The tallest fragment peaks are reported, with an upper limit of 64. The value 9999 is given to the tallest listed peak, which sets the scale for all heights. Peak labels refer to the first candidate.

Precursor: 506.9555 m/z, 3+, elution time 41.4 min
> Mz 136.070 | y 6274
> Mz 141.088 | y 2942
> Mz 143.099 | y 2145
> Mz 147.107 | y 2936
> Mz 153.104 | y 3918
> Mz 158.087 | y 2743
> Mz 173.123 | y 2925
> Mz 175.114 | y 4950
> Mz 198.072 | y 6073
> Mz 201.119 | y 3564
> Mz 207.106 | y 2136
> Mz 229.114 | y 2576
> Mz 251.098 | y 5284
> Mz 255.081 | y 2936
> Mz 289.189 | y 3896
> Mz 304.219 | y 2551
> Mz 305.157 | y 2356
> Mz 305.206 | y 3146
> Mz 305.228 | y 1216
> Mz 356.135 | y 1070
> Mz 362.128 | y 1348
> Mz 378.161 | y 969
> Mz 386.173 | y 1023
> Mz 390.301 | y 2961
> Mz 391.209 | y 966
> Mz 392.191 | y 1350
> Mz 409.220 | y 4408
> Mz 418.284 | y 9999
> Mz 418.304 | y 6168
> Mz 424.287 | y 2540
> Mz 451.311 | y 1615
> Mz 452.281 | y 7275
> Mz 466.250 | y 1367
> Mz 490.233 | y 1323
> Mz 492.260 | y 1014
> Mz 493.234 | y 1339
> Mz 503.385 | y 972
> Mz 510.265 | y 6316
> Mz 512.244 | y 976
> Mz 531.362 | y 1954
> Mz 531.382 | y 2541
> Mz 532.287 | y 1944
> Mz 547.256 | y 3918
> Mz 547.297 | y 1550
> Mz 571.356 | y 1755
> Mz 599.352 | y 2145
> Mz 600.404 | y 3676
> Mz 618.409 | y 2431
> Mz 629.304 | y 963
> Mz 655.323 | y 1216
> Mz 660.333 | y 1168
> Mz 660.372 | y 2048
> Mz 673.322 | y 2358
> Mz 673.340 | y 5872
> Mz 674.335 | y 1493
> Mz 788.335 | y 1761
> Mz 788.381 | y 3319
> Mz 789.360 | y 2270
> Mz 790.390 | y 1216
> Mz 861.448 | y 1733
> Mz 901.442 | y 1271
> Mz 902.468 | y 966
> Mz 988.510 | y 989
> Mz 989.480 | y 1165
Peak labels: 409.220 y3, 510.265 y4, 673.322 y5, 901.442 y7, 418.304 b1, 531.382 b2, 618.409 b3, 305.157 y2-NH3, 391.209 y3-H2O, 392.191 y3-NH3, 492.260 y4-H2O, 493.234 y4-NH3, 655.323 y5-H2O, 386.173 y6-NH3++, 600.404 b3-H2O, 390.301 a1, 503.385 a2
Matches:
* [iTRAQ8plex]-ILSLDYTSFR (99%)
Modifications: an iTRAQ 8-plex tag on the N-terminus | Elemental formula: C63[13C]7H111N16[15N]O20 | Precursor error: +3.3 ppm | Bonds covered: 6 of 9 | Precursor neutral mass: 1517.845 Da

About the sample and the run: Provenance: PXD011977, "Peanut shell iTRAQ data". Sampled organism(s): Arachis hypogaea. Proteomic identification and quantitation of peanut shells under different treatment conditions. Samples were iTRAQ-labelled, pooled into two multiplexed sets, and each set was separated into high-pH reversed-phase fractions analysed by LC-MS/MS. The sample: run type: fraction series; material: shell; extract: high-pH reversed-phase peptide fraction; itraq channels: mixed treatment conditions. The protein sample was treated with trypsin for digestion. The peptides were measured on TripleTOF 5600.